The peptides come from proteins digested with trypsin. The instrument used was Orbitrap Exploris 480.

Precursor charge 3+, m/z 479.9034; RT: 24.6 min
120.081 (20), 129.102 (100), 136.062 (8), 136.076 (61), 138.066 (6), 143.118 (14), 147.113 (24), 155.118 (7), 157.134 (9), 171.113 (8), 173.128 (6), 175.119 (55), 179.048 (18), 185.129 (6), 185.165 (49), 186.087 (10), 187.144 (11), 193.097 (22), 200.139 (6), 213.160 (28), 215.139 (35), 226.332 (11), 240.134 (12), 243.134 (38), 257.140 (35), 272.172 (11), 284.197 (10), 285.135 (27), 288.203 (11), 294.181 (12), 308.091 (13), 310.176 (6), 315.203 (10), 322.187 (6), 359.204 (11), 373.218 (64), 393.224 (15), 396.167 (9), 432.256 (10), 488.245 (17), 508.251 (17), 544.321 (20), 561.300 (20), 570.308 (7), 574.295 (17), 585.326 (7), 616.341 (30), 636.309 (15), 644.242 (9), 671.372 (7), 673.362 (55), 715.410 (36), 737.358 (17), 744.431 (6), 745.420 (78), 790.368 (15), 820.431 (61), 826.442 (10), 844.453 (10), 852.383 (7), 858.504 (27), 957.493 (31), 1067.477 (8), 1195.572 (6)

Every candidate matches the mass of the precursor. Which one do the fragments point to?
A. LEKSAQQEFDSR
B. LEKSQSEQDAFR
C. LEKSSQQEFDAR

Option B. Counting the matched b and y ions gives 4 for A, 9 for B and 6 for C.

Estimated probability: 99%
Labelled peaks: {"Imm-F": 120.081, "y1": 175.119, "a2": 215.139, "b2": 243.134, "y2": 322.187, "y3": 393.224, "y4": 508.251, "y5": 636.309, "y7": 852.383, "y9": 1067.477, "y10": 1195.572}